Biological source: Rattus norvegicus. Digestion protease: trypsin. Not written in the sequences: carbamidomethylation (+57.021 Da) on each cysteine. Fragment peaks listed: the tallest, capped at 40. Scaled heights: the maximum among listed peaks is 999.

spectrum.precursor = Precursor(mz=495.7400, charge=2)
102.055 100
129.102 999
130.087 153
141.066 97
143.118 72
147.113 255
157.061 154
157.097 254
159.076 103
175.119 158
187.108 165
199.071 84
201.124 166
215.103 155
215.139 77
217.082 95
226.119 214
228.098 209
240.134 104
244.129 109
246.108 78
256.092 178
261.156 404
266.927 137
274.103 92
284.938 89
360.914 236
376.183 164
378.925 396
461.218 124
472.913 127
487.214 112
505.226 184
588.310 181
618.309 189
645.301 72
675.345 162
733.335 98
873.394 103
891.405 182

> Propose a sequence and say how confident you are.
VGTDIQ(+0.98)DNK
Estimated probability: 99%

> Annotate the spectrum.
129.102 = a2, 130.087 = y1-17, 141.066 = int. GT-18, 147.113 = y1, 157.097 = b2, 159.076 = int. GT, 199.071 = int. TD-18, 217.082 = int. TD, 240.134 = b3-18, 244.129 = y2-17, 256.092 = int. GTD-18, 261.156 = y2, 274.103 = int. GTD, 376.183 = y3, 487.214 = y4-18, 505.226 = y4, 618.309 = y5, 733.335 = y6, 873.394 = y8-18, 891.405 = y8

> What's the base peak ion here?
That's a2 at m/z 129.102, in other words the first 2 residues (VG), charge 1+, minus CO.

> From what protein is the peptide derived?
Farnesyl pyrophosphate synthase (Fdps, P05369), residues 258 to 266; number of other genes with the same peptide: 1.